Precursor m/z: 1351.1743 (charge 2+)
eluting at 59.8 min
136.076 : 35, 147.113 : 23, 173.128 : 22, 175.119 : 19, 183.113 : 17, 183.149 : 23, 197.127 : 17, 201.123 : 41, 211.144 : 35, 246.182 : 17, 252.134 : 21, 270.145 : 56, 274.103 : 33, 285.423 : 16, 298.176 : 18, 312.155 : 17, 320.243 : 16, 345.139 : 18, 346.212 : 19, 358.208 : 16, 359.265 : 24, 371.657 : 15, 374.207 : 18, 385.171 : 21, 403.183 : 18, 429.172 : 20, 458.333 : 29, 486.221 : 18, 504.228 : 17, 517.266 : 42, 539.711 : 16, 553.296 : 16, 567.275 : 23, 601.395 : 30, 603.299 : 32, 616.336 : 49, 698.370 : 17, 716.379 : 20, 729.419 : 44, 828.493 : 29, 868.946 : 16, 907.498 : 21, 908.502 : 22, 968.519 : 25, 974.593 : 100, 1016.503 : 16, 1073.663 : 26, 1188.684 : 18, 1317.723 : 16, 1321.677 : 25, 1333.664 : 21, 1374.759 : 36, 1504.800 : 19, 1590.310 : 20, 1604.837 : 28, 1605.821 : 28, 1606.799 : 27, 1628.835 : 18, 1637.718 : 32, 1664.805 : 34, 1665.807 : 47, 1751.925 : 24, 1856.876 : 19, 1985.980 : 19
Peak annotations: 147.113 is y1 +K, 246.182 is y2 +V, 359.265 is y3 +L, 458.333 is y4 +V, 601.395 is y5 +E[Methyl], 974.593 is y8 +PLY, 1073.663 is y9 +V, 1188.684 is y10 +D, 1317.723 is y11 +E, 1374.759 is y12 +G, 1604.837 is y14 +TE, 1751.925 is y15 +F, 1985.980 is y17 +SM[Oxidation], 201.123 is b2 +VT, 603.299 is b6, 716.379 is b7 +I, 183.113 is b2-H2O, 270.145 is b3-H2O, 698.370 is b7-H2O, 173.128 is a2, 312.155 is int DVP, 374.207 is int PLY, 403.183 is int SLSD, 517.266 is int PLYE[Methyl], 616.336 is int PLYE[Methyl]V, 729.419 is int PLYE[Methyl]VL, 136.076 is imm(Y)
Matches:
1) VTSLSDISM[Oxidation]FTEGEDVPLYE[Methyl]VLVK [90%]
Mods: oxidation on M9 and methylation on E20
Chemical formula: C121H193N25O42S
Matched intensity: 50%
Bonds covered: 15 of 23
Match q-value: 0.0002
Precursor neutral mass: 2700.334 Da

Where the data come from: Source organism: Prevotella intermedia ATCC 25611 = DSM 20706. Proteolysis was carried out with trypsin. The data come from Orbitrap Fusion Lumos.